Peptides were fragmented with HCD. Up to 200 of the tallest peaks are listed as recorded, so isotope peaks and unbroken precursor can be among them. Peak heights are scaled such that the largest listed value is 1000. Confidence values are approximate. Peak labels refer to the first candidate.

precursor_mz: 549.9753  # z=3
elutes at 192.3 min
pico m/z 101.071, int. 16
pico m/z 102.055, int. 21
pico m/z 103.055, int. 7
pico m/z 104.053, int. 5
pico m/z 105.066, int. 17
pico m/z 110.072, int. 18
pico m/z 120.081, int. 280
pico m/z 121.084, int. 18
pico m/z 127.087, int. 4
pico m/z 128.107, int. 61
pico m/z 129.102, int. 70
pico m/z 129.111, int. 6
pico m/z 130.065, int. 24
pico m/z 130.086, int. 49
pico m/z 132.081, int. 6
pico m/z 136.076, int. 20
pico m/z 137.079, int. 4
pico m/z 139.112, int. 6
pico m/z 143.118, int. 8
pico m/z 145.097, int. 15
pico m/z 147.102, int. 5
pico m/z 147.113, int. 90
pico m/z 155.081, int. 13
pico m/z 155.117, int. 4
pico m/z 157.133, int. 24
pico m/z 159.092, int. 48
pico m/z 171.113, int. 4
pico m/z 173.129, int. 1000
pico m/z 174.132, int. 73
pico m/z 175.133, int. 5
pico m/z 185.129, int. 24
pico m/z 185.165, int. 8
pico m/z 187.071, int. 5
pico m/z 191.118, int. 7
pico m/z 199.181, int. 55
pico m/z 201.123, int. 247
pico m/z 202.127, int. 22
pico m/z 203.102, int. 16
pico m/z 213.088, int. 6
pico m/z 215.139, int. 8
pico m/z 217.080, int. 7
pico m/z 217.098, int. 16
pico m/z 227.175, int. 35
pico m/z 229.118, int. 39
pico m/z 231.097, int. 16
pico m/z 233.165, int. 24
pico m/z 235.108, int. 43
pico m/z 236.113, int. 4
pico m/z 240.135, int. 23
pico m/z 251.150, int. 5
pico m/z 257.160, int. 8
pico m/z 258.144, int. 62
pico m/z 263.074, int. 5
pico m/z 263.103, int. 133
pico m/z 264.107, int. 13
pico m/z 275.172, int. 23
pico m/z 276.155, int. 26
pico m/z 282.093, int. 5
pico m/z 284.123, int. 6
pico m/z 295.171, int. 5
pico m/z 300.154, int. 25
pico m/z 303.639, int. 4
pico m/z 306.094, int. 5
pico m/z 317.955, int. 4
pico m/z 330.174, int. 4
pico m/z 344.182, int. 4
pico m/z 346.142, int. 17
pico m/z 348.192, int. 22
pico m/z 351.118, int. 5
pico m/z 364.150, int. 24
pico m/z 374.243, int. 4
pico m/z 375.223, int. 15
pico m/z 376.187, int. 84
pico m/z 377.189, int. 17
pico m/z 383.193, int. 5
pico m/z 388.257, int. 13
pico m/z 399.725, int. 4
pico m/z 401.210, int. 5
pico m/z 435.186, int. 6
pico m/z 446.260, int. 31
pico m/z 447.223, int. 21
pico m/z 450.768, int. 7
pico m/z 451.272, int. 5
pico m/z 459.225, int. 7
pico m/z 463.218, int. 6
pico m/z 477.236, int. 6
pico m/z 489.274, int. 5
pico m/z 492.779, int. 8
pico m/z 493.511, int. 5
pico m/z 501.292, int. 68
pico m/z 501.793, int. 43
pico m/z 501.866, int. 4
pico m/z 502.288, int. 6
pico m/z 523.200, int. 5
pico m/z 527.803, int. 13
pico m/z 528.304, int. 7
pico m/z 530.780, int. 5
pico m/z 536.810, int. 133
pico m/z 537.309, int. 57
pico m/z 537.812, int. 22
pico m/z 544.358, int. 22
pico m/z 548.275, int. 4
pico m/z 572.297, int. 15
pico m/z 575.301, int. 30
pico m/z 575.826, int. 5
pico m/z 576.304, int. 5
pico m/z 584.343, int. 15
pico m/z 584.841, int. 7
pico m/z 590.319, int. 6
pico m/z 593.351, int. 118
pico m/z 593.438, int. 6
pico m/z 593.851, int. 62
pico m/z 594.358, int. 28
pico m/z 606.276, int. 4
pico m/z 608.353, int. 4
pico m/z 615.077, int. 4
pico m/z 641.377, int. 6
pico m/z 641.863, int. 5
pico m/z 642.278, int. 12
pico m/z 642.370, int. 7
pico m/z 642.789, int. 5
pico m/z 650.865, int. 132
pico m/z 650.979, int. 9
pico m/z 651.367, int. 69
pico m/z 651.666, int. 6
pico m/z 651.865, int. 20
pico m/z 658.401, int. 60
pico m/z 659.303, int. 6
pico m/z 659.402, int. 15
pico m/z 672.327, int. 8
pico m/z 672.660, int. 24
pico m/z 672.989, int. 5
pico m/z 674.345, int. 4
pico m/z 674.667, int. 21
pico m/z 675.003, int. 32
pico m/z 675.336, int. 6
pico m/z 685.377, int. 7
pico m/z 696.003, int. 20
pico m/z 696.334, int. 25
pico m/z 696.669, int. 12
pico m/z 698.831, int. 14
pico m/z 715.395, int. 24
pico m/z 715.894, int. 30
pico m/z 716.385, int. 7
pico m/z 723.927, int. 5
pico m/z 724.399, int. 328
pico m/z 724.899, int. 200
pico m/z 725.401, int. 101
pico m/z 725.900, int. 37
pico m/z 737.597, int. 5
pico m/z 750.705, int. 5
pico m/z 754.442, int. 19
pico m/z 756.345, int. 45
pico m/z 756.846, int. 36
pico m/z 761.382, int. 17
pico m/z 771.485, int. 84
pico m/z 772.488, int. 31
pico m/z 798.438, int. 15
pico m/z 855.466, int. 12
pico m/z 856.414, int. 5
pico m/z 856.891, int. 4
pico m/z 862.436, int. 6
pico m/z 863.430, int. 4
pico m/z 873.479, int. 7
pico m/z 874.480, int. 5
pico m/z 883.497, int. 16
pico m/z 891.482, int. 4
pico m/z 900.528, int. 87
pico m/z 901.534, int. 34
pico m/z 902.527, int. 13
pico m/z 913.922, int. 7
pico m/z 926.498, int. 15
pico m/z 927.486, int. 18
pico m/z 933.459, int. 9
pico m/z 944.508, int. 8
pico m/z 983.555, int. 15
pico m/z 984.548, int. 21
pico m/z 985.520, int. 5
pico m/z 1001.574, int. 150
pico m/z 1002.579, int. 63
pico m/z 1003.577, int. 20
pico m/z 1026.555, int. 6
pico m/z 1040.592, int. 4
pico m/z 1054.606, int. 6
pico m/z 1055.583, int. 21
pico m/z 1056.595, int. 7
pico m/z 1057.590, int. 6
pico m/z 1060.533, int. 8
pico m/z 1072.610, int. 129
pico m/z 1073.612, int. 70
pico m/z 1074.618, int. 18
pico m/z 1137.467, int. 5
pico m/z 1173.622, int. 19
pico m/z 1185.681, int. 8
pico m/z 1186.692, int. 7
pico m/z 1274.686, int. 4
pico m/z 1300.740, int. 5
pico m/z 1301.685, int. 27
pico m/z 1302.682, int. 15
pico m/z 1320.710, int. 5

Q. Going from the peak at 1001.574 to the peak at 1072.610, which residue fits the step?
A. The spacing comes out at 71.036. That corresponds to alanine (A), residue mass 71.037.

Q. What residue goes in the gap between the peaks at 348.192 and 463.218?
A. Here the gap is 115.026, a match for aspartate (D) with its residue mass of 115.027.

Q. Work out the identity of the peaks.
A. 147.113 = y(1); 275.172 = y(2); 388.257 = y(3); 544.358 = y(4); 658.401 = y(5); 771.485 = y(6); 900.528 = y(7); 450.768 = y(7) 2+; 1001.574 = y(8); 501.292 = y(8) 2+; 1072.610 = y(9); 536.810 = y(9) 2+; 593.351 = y(10) 2+; 650.865 = y(11) 2+; 724.399 = y(12) 2+; 201.123 = b(2); 348.192 = b(3); 463.218 = b(4); 129.102 = y(1)-H2O; 130.086 = y(1)-NH3; 257.160 = y(2)-H2O; 258.144 = y(2)-NH3; 641.377 = y(5)-NH3; 883.497 = y(7)-NH3; 984.548 = y(8)-NH3; 492.779 = y(8)-NH3 2+; 1054.606 = y(9)-H2O; 1055.583 = y(9)-NH3; 527.803 = y(9)-H2O 2+; 584.343 = y(10)-H2O 2+; 641.863 = y(11)-H2O 2+; 715.395 = y(12)-H2O 2+; 715.894 = y(12)-NH3 2+; 173.129 = a(2); 157.133 = internal IA-CO; 185.129 = internal IA; 203.102 = internal TE-CO; 213.088 = internal TE-H2O; 229.118 = internal DI; 231.097 = internal TE; 235.108 = internal FD-CO; 263.103 = internal FD; 300.154 = internal DIA; 344.182 = internal TEL; 376.187 = internal IFD; 447.223 = internal FDIA; 489.274 = internal IFDI; 101.071 = immonium Q; 102.055 = immonium E; 120.081 = immonium F; 121.084 = immonium F 13C; 174.132 = a(2) 13C; 175.133 = a(2) 13C2; 202.127 = b(2) 13C; 236.113 = internal FD-CO 13C; 264.107 = internal FD 13C; 377.189 = internal IFD 13C; 451.272 = y(7) 2+ 13C; 501.793 = y(8) 2+ 13C; 528.304 = y(9)-H2O 2+ 13C; 537.309 = y(9) 2+ 13C; 537.812 = y(9) 2+ 13C2; 584.841 = y(10)-H2O 2+ 13C; 593.851 = y(10) 2+ 13C; 594.358 = y(10) 2+ 13C2; 642.370 = y(11)-H2O 2+ 13C; 651.367 = y(11) 2+ 13C; 651.865 = y(11) 2+ 13C2; 659.402 = y(5) 13C; 724.899 = y(12) 2+ 13C; 725.401 = y(12) 2+ 13C2; 725.900 = y(12) 2+ 13C3; 772.488 = y(6) 13C; 901.534 = y(7) 13C; 1002.579 = y(8) 13C; 1003.577 = y(8) 13C2; 1056.595 = y(9)-NH3 13C; 1057.590 = y(9)-NH3 13C2; 1073.612 = y(9) 13C; 1074.618 = y(9) 13C2

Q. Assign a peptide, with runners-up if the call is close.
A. {"SIFDIATELNRLQK": "very high"}

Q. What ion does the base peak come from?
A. The annotation at m/z 173.129 is a(2), which stands for the first 2 residues (SI), charge 1+, minus CO.